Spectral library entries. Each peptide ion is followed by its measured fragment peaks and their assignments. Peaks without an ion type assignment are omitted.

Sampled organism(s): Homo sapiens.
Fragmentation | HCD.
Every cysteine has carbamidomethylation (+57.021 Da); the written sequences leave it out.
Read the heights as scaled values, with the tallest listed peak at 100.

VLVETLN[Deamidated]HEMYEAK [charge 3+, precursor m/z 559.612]
102.0551 8 immonium E
110.0714 10 immonium H
129.1023 26 y1-H2O
130.0861 17 y1-NH3
136.0755 16 immonium Y
147.1127 27 y1
185.1647 100 a2
187.1441 13 TL-CO internal
201.1232 30 y2-NH3
213.0874 8 ET-H2O internal
213.1595 51 b2
215.1390 4 TL internal
218.1498 27 y2
229.1179 26 VE internal
231.0974 4 ET internal
329.1811 6 y3-H2O
330.1657 15 y3-NH3
347.1927 5 y3
454.2011 7 y7^2
502.7087 6 y8-H2O^2
510.2562 6 y4
511.7152 16 y8^2
568.2578 6 y9^2
618.7811 13 y10^2
641.2997 7 y5
674.2949 12 y11-H2O^2
683.3041 7 y11^2
723.8287 4 y12-H2O^2
724.3315 7 y12-H2O^2 iso1
732.8385 15 y12^2
770.3411 14 y6
907.3999 13 y7
1022.4239 27 y8
1135.5049 9 y9
1236.5497 7 y10
Confidence: confident